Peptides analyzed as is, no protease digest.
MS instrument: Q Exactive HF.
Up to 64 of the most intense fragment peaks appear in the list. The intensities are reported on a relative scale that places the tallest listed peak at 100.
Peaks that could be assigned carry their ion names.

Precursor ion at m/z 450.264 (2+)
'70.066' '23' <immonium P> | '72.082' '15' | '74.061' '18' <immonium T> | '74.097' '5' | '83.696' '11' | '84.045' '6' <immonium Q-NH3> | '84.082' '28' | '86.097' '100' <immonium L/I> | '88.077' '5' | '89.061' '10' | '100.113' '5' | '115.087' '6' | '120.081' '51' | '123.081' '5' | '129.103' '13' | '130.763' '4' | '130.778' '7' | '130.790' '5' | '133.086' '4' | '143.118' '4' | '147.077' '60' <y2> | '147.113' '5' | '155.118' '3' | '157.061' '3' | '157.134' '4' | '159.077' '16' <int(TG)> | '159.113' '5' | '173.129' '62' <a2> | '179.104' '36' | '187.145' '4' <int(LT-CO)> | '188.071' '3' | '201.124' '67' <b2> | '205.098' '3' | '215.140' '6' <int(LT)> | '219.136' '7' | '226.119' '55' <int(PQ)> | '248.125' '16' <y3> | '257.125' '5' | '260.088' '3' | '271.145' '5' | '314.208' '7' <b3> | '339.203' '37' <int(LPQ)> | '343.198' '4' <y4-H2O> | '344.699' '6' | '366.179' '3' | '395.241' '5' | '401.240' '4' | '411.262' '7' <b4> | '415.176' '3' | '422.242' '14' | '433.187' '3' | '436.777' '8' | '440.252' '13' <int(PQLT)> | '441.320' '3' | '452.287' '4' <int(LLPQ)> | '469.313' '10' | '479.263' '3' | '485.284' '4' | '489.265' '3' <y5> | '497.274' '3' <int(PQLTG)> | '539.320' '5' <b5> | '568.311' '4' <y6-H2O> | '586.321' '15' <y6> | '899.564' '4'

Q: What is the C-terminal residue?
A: Residue: alanine (A).

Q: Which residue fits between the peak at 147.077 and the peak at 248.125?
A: The gap comes to 101.048. The residue that fits is threonine (T), residue mass 101.048.

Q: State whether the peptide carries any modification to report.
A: No, there is none to report.

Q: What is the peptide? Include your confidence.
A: SLLPQLTGA
Certainty: secure, 99%

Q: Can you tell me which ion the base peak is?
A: m/z: 86.097 | Ion: immonium L/I | Description: the immonium ion of leucine or isoleucine

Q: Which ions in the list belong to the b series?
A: b2, b3, b4 and b5.

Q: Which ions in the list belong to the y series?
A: y2, y3, y5 and y6.

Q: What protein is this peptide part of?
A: Nck-associated protein 1-like (NCKAP1L, P55160), residues 893 to 901.